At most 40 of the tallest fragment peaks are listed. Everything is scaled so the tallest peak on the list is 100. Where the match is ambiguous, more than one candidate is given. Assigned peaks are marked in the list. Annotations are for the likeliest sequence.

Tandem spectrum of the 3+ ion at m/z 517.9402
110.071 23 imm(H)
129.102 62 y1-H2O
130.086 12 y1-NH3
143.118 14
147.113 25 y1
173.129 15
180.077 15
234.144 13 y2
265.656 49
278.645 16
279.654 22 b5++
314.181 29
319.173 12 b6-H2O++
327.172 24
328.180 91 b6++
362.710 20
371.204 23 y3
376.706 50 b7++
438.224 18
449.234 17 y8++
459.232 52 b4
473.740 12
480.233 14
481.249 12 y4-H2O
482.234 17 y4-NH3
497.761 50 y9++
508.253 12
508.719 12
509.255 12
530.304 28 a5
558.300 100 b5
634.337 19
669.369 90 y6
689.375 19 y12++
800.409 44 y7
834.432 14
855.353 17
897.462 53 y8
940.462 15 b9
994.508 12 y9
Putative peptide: SSQRVPPMGIQHSK
Conf.: confident, 99%
Theoretical neutral mass: 1550.7987 Da; Matched intensity: 73%; Bond coverage: 10 of 13; Stretches of unproven order: Q3-R4, I10-Q11

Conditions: Experimental condition: run type: standard. Fragment ions were generated by HCD. Material: synthetic peptides.